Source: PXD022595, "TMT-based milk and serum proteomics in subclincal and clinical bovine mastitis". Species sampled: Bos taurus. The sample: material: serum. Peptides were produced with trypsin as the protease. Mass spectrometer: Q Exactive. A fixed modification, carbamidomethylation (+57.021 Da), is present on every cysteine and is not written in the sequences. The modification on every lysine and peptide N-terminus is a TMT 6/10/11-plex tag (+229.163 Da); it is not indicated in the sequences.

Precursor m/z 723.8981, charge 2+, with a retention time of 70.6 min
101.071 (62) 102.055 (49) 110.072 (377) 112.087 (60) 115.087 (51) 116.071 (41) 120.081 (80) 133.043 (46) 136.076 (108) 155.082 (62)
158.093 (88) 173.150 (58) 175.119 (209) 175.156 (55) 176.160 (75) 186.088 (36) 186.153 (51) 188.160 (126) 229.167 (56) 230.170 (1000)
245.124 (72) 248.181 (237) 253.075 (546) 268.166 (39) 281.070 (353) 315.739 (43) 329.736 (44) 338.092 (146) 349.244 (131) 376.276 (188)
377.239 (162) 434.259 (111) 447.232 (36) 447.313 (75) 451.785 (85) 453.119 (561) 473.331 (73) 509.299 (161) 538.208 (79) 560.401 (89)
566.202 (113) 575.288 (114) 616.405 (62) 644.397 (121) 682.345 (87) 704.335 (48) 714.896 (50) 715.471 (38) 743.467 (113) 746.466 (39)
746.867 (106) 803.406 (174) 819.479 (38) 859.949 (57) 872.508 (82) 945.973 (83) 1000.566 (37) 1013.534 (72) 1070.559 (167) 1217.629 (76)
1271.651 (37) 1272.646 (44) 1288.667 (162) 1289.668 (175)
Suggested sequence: FGPLVEQGQSR
Match probability: 0.99
Could also be: none found
Modifications: only the fixed ones
Monoisotopic mass: 1445.7830 Da
Explained intensity: 40%
Bond coverage: 7 of 10
Neutral mass: 1445.782 Da
Order not fixed by the main ion series: P3-L4, G8-S10
Matched peaks: 230.170 = intact tag, 175.119 = y1, 803.406 = y7, 1070.559 = y10, 377.239 = b1, 349.244 = a1, 644.397 = b4, 575.288 = y5, 743.467 = b5, 434.259 = b2, 158.093 = y1-NH3, 872.508 = b6, 120.081 = immonium F, 1013.534 = y9, 245.124 = y2-NH3, 101.071 = immonium Q, 616.405 = a4, 112.087 = immonium R-NH3, 714.896 = parent-H2O^2, 102.055 = immonium E, 704.335 = y6, 268.166 = internal-GPL, 715.471 = a5, 1000.566 = b7, 447.232 = y4